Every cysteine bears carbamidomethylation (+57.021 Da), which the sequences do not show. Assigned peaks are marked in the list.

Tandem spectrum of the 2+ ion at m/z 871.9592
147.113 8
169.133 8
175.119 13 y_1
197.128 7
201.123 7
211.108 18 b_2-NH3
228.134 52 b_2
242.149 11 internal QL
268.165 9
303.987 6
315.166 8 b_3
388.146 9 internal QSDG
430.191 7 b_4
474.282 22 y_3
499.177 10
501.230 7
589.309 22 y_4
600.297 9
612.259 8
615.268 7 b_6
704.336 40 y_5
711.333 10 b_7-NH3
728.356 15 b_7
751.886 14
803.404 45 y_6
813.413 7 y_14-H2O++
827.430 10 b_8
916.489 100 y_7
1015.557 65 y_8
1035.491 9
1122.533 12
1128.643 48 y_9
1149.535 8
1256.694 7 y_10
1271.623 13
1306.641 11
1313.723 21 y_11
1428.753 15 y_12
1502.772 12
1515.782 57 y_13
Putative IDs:
#1 VQSDGQLVLVDDWIR (99%)
Mods: none; Chemical formula: C77H123N21O25; Calculated monoisotopic mass: 1741.8999 Da; Precursor error: +2.3 ppm; Protein: ATP-dependent RNA helicase A (DHX9, Q28141); Position in protein: 1072-1086; Taxon: Bos taurus; Observed mass: 1741.904 Da; Order not shown by the fragments: V1-Q2, W13-I14

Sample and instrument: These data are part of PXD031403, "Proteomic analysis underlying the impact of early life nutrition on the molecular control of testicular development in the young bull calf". The sample was taken from Bos taurus. Recorded for this sample: material: testes parenchyma. Proteins were subjected to digestion with trypsin. Instrument: Q Exactive (fragmentation by HCD).